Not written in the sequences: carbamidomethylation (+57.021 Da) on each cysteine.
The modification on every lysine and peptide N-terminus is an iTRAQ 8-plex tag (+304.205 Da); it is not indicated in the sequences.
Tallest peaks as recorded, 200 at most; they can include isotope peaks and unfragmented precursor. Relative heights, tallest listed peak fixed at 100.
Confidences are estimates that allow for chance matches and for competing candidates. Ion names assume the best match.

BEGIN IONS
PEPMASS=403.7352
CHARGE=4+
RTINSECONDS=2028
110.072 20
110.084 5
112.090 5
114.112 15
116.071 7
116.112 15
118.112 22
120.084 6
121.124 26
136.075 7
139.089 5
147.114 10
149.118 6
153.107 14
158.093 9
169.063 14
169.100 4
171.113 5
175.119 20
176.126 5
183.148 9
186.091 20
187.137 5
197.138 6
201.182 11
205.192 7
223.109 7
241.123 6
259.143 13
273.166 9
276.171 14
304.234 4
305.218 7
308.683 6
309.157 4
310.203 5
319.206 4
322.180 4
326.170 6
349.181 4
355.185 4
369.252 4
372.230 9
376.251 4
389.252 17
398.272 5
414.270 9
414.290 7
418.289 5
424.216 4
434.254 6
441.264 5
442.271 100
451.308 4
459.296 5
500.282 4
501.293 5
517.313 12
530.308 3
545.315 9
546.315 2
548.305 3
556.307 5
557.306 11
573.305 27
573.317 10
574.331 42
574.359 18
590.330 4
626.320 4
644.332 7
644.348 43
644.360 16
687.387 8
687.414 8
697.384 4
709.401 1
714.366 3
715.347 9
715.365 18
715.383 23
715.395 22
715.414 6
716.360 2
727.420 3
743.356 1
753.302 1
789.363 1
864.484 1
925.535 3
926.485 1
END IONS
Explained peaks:
imm. H 110.072
reporter ion 114.112
reporter ion 116.112
reporter ion 118.112
y1-NH3 158.093
IG internal 171.113
y1 175.119
y2-NH3 259.143
y2 276.171
y3-NH3 372.230
y3 389.252
a1 414.270
b1 442.271
y4-NH3 500.282
y4 517.313
a2 545.315
a2 isotope 546.315
y5-NH3 557.306
b2 573.317
y5 574.331
b3 644.348
y6 687.414
b4-H2O 697.384
b4 715.383
b6 925.535
Possible identities:
* HMAAPLIGQLTR (confident)
Molecular formula: C64[13C]7H122N21[15N]O18S
Mass error: -7.2 ppm
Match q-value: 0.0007
Source protein: Laminin subunit alpha 2 (LAMA2, A0ABI7XR20)
Location: 1399-1410
Species: Felis catus
Neutral mass: 1610.912 Da
Residues the ladder does not order: P5-L6

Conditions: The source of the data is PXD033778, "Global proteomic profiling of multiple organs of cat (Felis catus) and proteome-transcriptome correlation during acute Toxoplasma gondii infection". In terms of species, the sample is from Felis catus. Experimental condition: time: 7 days post-infection. Cleaved with trypsin. Data acquired on TripleTOF 5600.